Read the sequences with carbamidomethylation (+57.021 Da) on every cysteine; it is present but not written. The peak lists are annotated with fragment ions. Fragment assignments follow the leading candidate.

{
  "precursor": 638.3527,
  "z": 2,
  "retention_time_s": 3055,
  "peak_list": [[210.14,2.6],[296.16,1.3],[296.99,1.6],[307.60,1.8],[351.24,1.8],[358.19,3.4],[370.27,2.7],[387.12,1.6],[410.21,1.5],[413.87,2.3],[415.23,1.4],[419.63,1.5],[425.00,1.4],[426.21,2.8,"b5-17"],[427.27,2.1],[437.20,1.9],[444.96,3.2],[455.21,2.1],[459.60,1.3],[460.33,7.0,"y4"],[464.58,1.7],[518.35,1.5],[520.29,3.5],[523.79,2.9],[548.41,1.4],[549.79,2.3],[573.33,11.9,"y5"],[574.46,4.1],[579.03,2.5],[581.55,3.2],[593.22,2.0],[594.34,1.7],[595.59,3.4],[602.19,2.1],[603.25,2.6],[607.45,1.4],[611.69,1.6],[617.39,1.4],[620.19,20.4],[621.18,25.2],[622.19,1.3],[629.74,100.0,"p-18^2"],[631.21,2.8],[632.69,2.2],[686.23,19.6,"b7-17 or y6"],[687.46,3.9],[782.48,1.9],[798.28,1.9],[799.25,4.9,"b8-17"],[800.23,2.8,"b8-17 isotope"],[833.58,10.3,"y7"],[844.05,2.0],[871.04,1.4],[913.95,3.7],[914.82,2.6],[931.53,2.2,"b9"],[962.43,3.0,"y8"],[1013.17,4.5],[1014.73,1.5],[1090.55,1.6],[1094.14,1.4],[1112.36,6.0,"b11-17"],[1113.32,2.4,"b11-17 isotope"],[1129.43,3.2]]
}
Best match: QGGAEFLLDVVK (prob. 99%)
PTMs: none | Elemental formula: C58H94N14O18 | Theoretical neutral mass: 1274.6871 Da | Mass error: +3.0 ppm | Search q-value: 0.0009 | From protein: Kinesin-like protein (Tb10.61.1750, Q388B7) | Position in protein: 39-50 | Residues the ladder does not order: Q1-A4, F6-L7, V10-K12

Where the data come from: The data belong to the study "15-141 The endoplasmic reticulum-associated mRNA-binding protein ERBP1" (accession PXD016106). Material from Trypanosoma brucei was analysed. Recorded for this sample: material: bloodstream-form cells, affinity-purified protein complexes; extract: tandem affinity purification eluate. The protease used was trypsin. MS2 spectra: CID, acquired on LTQ Orbitrap. Fragment masses are of low resolution, good to about 0.5 m/z.